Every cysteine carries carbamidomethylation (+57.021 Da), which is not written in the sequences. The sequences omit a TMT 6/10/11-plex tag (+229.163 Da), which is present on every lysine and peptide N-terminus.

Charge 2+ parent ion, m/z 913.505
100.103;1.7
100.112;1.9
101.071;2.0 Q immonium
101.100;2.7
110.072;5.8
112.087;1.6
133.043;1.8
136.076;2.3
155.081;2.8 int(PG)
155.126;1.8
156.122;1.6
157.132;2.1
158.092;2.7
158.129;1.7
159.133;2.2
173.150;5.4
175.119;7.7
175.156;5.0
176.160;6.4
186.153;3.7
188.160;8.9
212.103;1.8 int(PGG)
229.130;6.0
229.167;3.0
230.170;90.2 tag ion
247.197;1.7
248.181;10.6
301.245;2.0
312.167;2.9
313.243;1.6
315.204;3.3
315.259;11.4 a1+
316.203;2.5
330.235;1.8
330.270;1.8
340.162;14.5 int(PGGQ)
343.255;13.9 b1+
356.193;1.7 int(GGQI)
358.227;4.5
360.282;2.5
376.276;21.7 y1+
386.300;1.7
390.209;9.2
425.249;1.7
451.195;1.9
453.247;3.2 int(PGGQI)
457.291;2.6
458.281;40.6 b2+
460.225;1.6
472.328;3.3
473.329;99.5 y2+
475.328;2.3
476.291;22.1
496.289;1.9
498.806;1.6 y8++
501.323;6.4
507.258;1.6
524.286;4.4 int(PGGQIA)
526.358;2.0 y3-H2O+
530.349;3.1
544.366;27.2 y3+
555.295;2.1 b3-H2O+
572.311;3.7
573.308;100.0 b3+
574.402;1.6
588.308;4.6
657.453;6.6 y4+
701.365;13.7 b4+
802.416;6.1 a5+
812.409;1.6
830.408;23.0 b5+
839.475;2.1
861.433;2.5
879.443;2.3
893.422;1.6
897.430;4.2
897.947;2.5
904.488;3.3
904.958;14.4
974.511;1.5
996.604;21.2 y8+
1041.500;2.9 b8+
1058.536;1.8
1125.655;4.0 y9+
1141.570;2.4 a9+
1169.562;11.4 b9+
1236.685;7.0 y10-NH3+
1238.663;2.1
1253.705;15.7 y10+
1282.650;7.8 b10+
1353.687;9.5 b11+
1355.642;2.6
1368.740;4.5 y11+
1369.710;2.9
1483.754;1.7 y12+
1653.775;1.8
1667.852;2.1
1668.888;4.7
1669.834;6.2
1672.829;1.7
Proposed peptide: LDN(+0.98)QEPGGQIAPK (99%)
PTMs: deamidation on N3 | Chemical formula: C74[13C]8H134N18[15N]2O26 | Monoisotopic mass: 1824.9987 Da | Explained intensity: 70% | Bonds covered: 10 of 12 | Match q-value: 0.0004 | Protein match: Alpha-2-antiplasmin (SERPINF2, P28800)

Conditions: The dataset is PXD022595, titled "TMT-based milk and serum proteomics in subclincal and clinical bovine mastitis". The sample originates from Bos taurus. The sample was digested using trypsin. For these measurements the instrument was Q Exactive.